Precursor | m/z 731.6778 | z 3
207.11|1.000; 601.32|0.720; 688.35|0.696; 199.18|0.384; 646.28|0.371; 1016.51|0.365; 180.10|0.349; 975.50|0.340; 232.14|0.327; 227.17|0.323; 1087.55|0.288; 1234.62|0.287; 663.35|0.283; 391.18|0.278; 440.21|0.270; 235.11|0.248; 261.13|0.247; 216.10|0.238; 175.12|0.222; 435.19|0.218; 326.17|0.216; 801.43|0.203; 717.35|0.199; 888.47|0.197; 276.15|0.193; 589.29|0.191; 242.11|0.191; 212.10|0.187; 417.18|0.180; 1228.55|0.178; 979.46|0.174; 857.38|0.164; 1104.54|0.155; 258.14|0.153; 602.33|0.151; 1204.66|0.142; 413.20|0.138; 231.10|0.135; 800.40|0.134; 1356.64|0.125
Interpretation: IM(+15.99)SSPNLDSQESSISPIDEK (very strong, 99%)
Mods: oxidation on M2
Share of listed intensity explained: 42%
Cleavages seen: 11 of 19
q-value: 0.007
Source protein: Histone-lysine N-methyltransferase, H3 lysine-79 specific (DOT1, Q04089)
Species: Saccharomyces cerevisiae
Measured neutral mass: 2192.012 Da
Cleavage: one end was not made by the enzyme
Ion assignments: 601.32 = y5, 688.35 = y6, 646.28 = b6, 975.50 = y9, 391.18 = y3, 440.21 = internal PNLD, 261.13 = b2, 435.19 = b4, 326.17 = internal PID, 801.43 = y7, 888.47 = y8, 276.15 = y2, 417.18 = b4-18, 1104.54 = y10, 258.14 = y2-18, 413.20 = internal SPID

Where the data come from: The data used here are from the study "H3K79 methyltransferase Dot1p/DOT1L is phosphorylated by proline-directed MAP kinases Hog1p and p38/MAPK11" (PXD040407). Sample species: Saccharomyces cerevisiae. The study maps sites on the H3K79 methyltransferase Dot1p that are phosphorylated by the MAP kinase Hog1p, using in vitro kinase assays with dead-kinase controls (Hog1p-K52R, Hog1p-D144A) to rule out co-purified kinases. This entry holds one run: Dot1p purified from a yeast hog1 slt2 double-knockout strain. Peptides analysed by nano-LC-MS/MS with HCD on an Orbitrap (Q Exactive). Sample conditions: material: purified Dot1p protein (gel band). Digestion enzyme: trypsin. The instrument in this experiment was Q Exactive HF.